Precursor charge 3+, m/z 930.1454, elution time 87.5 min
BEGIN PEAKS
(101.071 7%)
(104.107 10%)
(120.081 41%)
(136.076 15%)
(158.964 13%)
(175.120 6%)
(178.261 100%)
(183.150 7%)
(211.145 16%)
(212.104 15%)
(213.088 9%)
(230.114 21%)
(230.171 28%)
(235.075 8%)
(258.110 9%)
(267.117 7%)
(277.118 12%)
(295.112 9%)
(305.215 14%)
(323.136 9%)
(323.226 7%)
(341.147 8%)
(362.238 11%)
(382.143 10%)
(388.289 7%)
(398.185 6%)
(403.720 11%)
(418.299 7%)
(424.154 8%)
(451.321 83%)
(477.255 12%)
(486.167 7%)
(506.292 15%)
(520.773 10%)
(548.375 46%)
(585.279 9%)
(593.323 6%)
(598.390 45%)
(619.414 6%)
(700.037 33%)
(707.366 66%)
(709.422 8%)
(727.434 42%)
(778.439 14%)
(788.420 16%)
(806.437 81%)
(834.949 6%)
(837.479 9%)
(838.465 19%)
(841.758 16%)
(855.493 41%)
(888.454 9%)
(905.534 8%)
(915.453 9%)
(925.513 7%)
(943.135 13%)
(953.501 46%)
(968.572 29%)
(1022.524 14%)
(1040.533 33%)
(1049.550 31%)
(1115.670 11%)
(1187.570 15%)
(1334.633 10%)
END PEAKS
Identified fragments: 101.071 = Imm-Q, 120.081 = Imm-F, 212.104 = internal QT-H2O, 230.114 = internal QT, 235.075 = internal SM(ox), 258.110 = internal EQ, 267.117 = internal M(ox)F-CO, 277.118 = internal FE, 295.112 = internal M(ox)F, 305.215 = cleaved tag, 362.238 = b1, 382.143 = internal FSM(ox), 424.154 = internal M(ox)FE, 451.321 = y1, 506.292 = b3, 593.323 = b4, 598.390 = y2, 707.366 = b5, 709.422 = y3-H2O, 727.434 = y3, 778.439 = a6, 788.420 = b6-H2O, 806.437 = b6, 837.479 = y4-H2O, 838.465 = y4-NH3, 855.493 = y4, 925.513 = a7, 953.501 = b7, 968.572 = y5, 1022.524 = b8-H2O, 1040.533 = b8, 1187.570 = b9, 1334.633 = b10
Sequences that fit: {"(tmtpro)-GGSSNVFSM(ox)FEQTQIQEFK(tmtpro)": "almost certain, 99%"}
Elemental formula: C111[13C]14H192N26[15N]4O39S
Monoisotopic mass: 2787.4035 Da
Neutral mass: 2787.414 Da
Cleavage: one end was not made by the enzyme
Residues whose order the peaks leave open: G2-S3, E11-Q14

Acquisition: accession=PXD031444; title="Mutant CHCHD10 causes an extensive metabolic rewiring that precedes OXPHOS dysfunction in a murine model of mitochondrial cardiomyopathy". The sample was prepared from Mus musculus. Recorded for this sample: material: heart. The protease used was trypsin. Acquired on Orbitrap Fusion Lumos with HCD.